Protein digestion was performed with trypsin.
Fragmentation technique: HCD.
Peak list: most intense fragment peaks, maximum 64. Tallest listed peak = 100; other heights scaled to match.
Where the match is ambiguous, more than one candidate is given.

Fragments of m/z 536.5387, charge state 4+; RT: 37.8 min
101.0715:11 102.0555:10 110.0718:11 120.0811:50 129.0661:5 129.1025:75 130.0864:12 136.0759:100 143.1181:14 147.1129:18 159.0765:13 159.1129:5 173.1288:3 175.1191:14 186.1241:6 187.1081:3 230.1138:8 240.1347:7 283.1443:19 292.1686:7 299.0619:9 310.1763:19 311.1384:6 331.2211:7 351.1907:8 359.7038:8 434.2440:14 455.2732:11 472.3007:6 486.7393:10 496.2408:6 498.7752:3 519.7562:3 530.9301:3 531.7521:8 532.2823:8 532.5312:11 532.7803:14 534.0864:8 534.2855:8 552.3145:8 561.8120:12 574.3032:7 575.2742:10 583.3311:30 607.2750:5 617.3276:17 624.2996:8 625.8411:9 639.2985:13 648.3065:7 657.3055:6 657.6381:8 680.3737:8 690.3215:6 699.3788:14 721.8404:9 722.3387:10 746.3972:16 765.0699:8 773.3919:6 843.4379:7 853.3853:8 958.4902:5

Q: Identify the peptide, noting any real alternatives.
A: ARLNQYFQKEKIQGEYK
Certainty: confident

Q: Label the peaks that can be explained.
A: imm(Y) 136.08, y1-H2O 129.10, imm(F) 120.08, b5 583.33, y2 310.18, internal-YF-CO 283.14, y1 147.11, y10-NH3++ 617.33, b6 746.40, y11++ 699.38, precursor-NH3++++ 13C2 532.78, y9++ 561.81, y1-NH3 130.09, precursor-NH3++++ 13C 532.53, imm(Q) 101.07, b4 455.27, imm(E) 102.06, y10++ 625.84, y5 624.30, precursor-NH3++++ 532.28, b5++ 292.17, internal-YF 311.14, y4 496.24, y5-NH3 607.28

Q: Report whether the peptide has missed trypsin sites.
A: Cleavage was missed after R2, K9 and K11, for a total of 3.

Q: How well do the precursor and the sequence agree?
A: A theoretical m/z of 536.5378 puts the error at +1.6 ppm.

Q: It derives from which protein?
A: ATP-dependent RNA helicase A (DHX9, Q08211), residues 183 to 199.

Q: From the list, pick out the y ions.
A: y1, y2, y4, y5, y9, y10 and y11.